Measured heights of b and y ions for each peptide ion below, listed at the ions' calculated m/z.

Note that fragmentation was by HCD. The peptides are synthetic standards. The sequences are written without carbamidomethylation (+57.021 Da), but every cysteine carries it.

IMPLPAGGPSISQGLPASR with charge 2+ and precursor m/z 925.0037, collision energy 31
175.119	96	y1
245.132	154	b2
333.188	28	y3
342.185	184	b3
430.241	222	y4
543.325	32	y5
556.807	55	y11++
600.346	71	y6
649.347	35	y14++
697.873	999	y15++
728.405	47	y7
737.401	34	b8
754.415	41	y16++
802.941	111	y17++
815.437	240	y8
868.462	48	y18++
928.521	35	y9
1015.553	35	y10
1112.606	203	y11
1169.627	105	y12
1226.649	280	y13
1297.686	130	y14
1394.739	719	y15
1507.823	46	y16
1604.875	80	y17

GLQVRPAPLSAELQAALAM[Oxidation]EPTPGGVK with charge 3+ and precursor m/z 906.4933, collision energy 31
147.113	104	y1
171.113	40	b2
246.181	41	y2
299.171	90	b3
303.203	63	y3
360.224	49	y4
398.240	24	b4
410.245	53	b8++
457.277	999	y5
466.231	34	y9++
466.787	40	b9++
510.303	123	b10++
545.822	195	b11++
554.341	186	b5
558.325	63	y6
610.343	616	b12++
655.377	729	y7
666.885	209	b13++
722.431	213	b7
730.915	173	b14++
766.433	542	b15++
784.420	256	y8
801.952	207	b16++
858.494	51	b17++
894.012	29	b18++
931.455	402	y9
932.568	117	b9
1002.492	574	y10
1019.600	76	b10
1090.637	131	b11
1115.577	299	y11
1186.614	264	y12
1219.679	329	b12
1257.651	179	y13
1332.763	140	b13
1385.709	72	y14
1460.822	63	b14
1531.859	41	b15
1602.896	49	b16
1715.980	34	b17

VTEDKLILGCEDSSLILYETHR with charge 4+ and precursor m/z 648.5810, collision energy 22
175.119	56	y1
201.123	475	b2
400.232	76	b7++
413.226	85	y3
456.774	87	b8++
466.253	55	y7++
485.284	75	b9++
541.587	60	y13+++
542.268	132	y4
560.595	110	y14+++
565.300	95	b10++
598.289	417	y15+++
629.821	76	b11++
667.341	181	y11++
686.372	105	b6
687.334	88	b12++
705.331	195	y5
716.377	78	y18+++
731.862	232	y12++
754.719	112	y19+++
797.734	999	y20+++
799.456	352	b7
811.878	203	y13++
818.416	126	y6
831.416	880	y21+++
840.388	611	y14++
896.930	180	y15++
931.500	92	y7
953.472	105	y16++

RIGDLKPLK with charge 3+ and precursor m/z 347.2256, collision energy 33
147.113	190	y1
179.128	25	y3++
243.176	9	y4++
260.197	149	y2
270.192	29	b2
299.718	14	y5++
327.214	70	b3
357.250	291	y3
390.740	40	b7++
442.241	999	b4
447.282	3	b8++
485.345	58	y4
555.325	90	b5
683.420	85	b6

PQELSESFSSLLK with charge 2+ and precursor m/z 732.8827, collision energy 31
147.113	349	y1
226.119	999	b2
260.197	211	y2
355.161	687	b3
460.313	117	y4
468.245	171	b4
547.345	84	y5
555.277	78	b5
684.356	124	y12++
771.352	123	b7
781.445	246	y7
910.488	203	y8
997.520	580	y9
1110.604	308	y10
1239.647	606	y11
1367.705	102	y12

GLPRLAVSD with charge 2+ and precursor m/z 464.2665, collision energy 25
134.045	288	y1
171.113	182	b2
221.077	961	y2
269.179	23	b5++
304.698	34	b6++
320.145	61	y3
354.232	27	b7++
379.214	451	y7++
391.182	4	y4
397.748	22	b8++
424.267	28	b4
537.351	286	b5
608.388	281	b6
660.367	25	y6
707.456	938	b7
757.420	999	y7
794.488	196	b8

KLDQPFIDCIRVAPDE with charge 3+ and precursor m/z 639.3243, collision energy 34
148.060	972	y1
242.186	125	b2
243.140	49	b4++
263.087	263	y2
291.666	33	b5++
357.213	231	b3
360.140	999	y3
431.177	62	y4
485.272	574	b4
582.325	192	b5
686.347	137	y6
693.864	465	b11++
716.350	67	y12++
729.393	489	b6
743.398	188	b12++
778.916	272	b13++
799.431	156	y7
842.477	73	b7
884.956	152	b15++
957.504	88	b8
959.461	161	y8
1074.488	295	y9
1187.573	106	y10

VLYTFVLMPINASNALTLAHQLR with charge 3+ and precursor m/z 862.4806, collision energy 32
213.160	636	b2
416.262	242	y3
553.320	284	y4
624.339	582	b5
624.358	582	y5
737.442	334	y6
809.955	999	y15++
838.489	437	y7
875.475	320	y16++
951.573	597	y8
1136.653	289	y10
1149.619	231	b21++
1223.686	435	y11
1294.723	421	y12
1408.766	450	y13
1618.902	407	y15

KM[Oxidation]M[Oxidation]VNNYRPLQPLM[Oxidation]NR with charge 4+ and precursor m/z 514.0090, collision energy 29
175.119	69	y1
212.090	13	b3++
276.138	24	b2
289.162	46	y2
318.646	50	b5++
323.671	482	y5++
357.169	40	b8+++
375.667	35	b6++
389.520	10	b9+++
423.173	72	b3
427.214	21	b10+++
436.197	392	y3
457.199	13	b7++
469.901	14	b11+++
522.241	63	b4
535.250	135	b8++
549.281	156	y4
570.819	76	y9++
583.776	22	b9++
636.284	27	b5
640.318	840	b10++
646.334	999	y5
652.351	79	y10++
704.347	474	b11++
709.372	84	y11++
750.327	41	b6
766.394	21	y12++

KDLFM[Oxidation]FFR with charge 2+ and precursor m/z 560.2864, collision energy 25
175.119	98	y1
244.129	194	b2
322.187	46	y2
357.213	118	b3
382.183	14	y5++
438.725	20	y6++
469.256	119	y3
504.282	45	b4
616.291	200	y4
763.360	369	y5
798.385	23	b6
876.444	493	y6
945.454	81	b7
991.471	999	y7